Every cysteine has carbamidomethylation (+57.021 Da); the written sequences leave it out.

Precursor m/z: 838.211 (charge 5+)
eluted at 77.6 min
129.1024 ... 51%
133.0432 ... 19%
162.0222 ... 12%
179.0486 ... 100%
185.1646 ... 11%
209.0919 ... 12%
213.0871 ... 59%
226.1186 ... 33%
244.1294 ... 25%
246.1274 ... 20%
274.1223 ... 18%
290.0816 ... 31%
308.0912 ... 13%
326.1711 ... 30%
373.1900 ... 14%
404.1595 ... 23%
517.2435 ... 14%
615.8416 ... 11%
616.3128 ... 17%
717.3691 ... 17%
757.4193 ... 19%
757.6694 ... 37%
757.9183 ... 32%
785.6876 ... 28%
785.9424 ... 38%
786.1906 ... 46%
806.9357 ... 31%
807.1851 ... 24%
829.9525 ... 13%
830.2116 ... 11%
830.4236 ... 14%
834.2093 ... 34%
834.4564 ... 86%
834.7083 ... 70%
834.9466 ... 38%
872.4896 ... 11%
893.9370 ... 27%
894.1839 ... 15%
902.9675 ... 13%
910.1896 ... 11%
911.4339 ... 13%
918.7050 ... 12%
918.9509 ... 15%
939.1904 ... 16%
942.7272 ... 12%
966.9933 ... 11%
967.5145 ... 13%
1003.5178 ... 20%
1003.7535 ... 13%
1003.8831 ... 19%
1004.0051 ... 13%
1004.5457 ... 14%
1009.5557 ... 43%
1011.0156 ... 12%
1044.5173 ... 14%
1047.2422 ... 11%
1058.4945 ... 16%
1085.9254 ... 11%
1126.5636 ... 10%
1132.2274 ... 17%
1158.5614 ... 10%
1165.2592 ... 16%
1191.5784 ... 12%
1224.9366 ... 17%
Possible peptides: {"DKCLVTSLDTATAGHGRRTQHNVSKMYTFSKIFGAEC": "probable"}
Explained intensity: 21% | Protein match: Kinesin-like protein KIF20B isoform X1 (LOC113499871, A0A7E5W7P1) | Residues: 79-115
Assignments:
immonium C(cam)	133.0432
y1	179.0486
b2-H2O	226.1186
b2	244.1294
y2-H2O	290.0816
y2	308.0912
int. CLV	373.1900
b3	404.1595
b4	517.2435
b5	616.3128
y8	911.4339
y9	1058.4945

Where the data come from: Sample source (organism): Trichoplusia ni. Digestion was done with Asp-N. Instrument = Orbitrap Exploris 480; fragmentation = HCD.